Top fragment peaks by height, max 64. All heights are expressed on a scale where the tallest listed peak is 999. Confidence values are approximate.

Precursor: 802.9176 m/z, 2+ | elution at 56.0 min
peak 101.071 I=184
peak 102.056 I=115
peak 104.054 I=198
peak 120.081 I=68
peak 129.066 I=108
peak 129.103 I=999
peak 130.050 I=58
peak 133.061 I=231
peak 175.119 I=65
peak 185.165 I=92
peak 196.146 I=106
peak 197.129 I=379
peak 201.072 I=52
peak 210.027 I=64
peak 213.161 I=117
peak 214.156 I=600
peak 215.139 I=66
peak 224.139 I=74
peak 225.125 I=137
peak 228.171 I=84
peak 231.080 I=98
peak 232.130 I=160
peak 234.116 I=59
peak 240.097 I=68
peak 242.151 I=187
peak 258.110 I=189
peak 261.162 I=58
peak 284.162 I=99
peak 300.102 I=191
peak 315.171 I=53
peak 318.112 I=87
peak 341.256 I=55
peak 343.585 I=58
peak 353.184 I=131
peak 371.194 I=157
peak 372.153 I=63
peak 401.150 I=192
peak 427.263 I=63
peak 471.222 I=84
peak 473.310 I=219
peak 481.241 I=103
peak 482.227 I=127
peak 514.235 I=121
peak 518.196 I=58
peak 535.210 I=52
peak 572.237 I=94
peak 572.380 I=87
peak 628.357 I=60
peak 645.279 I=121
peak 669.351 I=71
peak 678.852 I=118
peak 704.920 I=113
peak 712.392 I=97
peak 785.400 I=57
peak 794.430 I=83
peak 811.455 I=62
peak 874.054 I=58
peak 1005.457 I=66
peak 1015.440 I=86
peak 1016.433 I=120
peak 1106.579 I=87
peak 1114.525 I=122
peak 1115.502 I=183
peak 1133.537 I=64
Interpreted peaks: {"101.071": "a1", "102.056": "immonium E", "133.061": "y1", "214.156": "a2", "224.139": "b2-H2O", "225.125": "b2-NH3", "232.130": "y2", "242.151": "b2", "341.256": "internal-VKI", "353.184": "b3-H2O", "371.194": "b3", "372.153": "internal-NQE", "471.222": "internal-NQEV", "473.310": "y4", "481.241": "b4-H2O", "482.227": "b4-NH3", "572.380": "y5", "678.852": "b11-NH3^2", "1016.433": "b8-NH3", "1106.579": "y9", "1114.525": "b9-H2O", "1115.502": "b9-NH3"}
Top candidate: QIEQYNQEVKIVN (confidence 99%)
PTMs: none; Molecular formula: C70H113N19O24; Mass error: +0.0 ppm; Matched intensity: 40%; Bonds covered: 7 of 12; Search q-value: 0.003; Species: Marchantia polymorpha; Cleavage: one end was not made by the enzyme; Stretches of unproven order: Q1-I2, Y5-E8, K10-I11

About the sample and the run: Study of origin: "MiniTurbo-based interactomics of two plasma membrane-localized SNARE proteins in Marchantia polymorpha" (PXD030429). Origin (species): Marchantia polymorpha. The protease here was trypsin. MS2 spectra: HCD, acquired on Q Exactive.